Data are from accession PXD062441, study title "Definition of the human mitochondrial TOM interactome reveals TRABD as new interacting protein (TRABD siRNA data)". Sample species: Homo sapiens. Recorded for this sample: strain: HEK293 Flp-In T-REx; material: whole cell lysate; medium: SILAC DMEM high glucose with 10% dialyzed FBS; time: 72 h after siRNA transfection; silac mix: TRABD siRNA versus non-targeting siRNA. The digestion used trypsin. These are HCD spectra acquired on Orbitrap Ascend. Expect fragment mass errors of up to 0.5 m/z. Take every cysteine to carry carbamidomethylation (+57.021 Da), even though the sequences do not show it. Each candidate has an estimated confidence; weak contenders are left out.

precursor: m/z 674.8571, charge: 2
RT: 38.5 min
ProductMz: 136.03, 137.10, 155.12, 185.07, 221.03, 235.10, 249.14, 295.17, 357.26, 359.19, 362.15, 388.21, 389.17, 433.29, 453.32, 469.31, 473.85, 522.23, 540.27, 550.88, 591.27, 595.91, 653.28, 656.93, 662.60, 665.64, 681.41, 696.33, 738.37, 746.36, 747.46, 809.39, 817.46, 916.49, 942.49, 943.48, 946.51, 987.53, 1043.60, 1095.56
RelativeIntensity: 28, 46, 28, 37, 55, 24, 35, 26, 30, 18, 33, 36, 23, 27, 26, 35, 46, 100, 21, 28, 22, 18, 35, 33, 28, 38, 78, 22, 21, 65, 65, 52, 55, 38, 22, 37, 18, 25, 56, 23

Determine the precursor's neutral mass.
It is 1347.700 Da, since (m/z − 1.00728) × 2 gives that value.

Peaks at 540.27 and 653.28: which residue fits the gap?
Here the gap is 113.01, a match for leucine or isoleucine (L/I) with its residue mass of 113.08.

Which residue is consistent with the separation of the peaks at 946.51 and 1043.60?
The gap amounts to 97.09; the matching residue is proline (P) at residue mass 97.05.

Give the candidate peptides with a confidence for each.
1) SAFPHLQDAQVK(+8.01) (confident)

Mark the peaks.
mz,ion
137.10,y(1)-H2O+
155.12,y(1)+
453.32,y(4)+
473.85,y(8)++
522.23,b(5)-H2O+ or y(9)++
540.27,b(5)+
595.91,y(10)++
653.28,b(6)+
665.64,precursor-H2O++
696.33,y(6)+
809.39,y(7)+
946.51,y(8)+
1043.60,y(9)+
1095.56,b(10)+

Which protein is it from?
Exportin-1 (XPO1, O14980), residues 984 to 995.

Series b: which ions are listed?
b5, b6 and b10.

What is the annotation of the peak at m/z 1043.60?
At m/z 1043.60 the ion is y(9)+, which denotes the last 9 residues (PHLQDAQVK), charge 1+.